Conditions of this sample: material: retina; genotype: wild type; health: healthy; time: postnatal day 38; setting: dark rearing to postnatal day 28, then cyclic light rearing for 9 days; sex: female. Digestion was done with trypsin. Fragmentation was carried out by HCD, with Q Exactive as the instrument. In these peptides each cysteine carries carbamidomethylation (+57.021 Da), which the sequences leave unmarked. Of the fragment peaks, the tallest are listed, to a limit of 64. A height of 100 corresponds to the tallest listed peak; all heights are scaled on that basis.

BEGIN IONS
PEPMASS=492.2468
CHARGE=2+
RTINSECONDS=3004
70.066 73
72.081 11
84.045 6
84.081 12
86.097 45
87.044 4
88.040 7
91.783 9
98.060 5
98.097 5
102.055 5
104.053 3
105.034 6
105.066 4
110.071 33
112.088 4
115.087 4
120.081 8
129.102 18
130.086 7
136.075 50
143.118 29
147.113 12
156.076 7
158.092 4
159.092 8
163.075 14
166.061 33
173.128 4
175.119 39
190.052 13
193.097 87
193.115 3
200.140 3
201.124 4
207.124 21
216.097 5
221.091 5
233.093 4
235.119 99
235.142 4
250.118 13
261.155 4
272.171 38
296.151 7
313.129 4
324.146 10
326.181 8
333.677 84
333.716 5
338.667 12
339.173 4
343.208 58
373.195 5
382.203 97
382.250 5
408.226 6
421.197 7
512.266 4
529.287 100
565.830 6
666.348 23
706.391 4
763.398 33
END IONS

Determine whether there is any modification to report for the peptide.
No modification to report.

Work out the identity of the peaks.
immonium P	70.066
immonium H	110.071
immonium R-NH3	112.088
immonium Y	136.075
y1-NH3	158.092
immonium W	159.092
y1	175.119
a2	193.097
internal PH-CO	207.124
b2	221.091
internal PH	235.119
internal HW-CO	296.151
internal HW	324.146
y3-NH3	326.181
y5++	333.677
y3	343.208
y6++	382.203
internal PHW	421.197
y4-NH3	512.266
y4	529.287
y5	666.348
y6	763.398

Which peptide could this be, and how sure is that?
* GYPHWPAR - 99%

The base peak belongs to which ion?
At m/z 529.287: y4, corresponding to the last 4 residues (WPAR), charge 1+.

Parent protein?
PC4 and SFRS1-interacting protein (Psip1, Q99JF8), residues 17 to 24 (shared; other genes: 3).